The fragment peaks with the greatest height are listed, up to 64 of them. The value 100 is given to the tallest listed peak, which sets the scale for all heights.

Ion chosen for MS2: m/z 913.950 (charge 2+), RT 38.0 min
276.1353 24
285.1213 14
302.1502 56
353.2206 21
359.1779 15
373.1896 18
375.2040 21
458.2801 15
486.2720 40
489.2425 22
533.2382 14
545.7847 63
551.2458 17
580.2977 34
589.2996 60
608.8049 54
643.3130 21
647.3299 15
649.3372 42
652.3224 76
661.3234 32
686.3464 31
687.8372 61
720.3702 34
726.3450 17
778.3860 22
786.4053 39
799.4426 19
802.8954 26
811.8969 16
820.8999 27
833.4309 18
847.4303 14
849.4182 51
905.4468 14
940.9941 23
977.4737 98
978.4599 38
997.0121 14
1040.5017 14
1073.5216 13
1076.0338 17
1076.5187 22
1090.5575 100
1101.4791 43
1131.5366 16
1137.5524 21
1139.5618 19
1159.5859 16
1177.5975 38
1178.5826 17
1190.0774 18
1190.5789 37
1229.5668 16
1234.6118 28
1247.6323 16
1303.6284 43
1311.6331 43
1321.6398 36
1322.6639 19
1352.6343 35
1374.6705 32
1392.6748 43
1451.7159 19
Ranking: {"APFGLYAEQLSGSAFTAP": "99%"}
Modifications: none | Molecular formula: C85H123N19O26 | Intensity explained: 38% | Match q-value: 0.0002 | Protein match: Homogentisate 1,2-dioxygenase (hmgA, Q1D8L9) | Residues: 41-58 | Observed mass: 1825.885 Da | Residues the ladder does not order: A1-G4, F15-P18
Ion assignments: 302.1502 int. PFG, 373.1896 b4, 458.2801 a5, 486.2720 b5, 649.3372 b6, 720.3702 b7, 849.4182 b8, 905.4468 parent-NH3++, 977.4737 b9, 1073.5216 b10-NH3, 1090.5575 b10, 1159.5859 b11-H2O, 1177.5975 b11, 1178.5826 y12, 1234.6118 b12, 1303.6284 b13-H2O, 1321.6398 b13, 1374.6705 b14-H2O, 1392.6748 b14

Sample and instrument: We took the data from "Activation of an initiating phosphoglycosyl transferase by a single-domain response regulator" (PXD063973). Organism of origin: Myxococcus xanthus DK 1622. The sample: strain: DK1622 background; material: cells. The digestion used trypsin. Which instrument and fragmentation? Orbitrap Exploris 480 and HCD.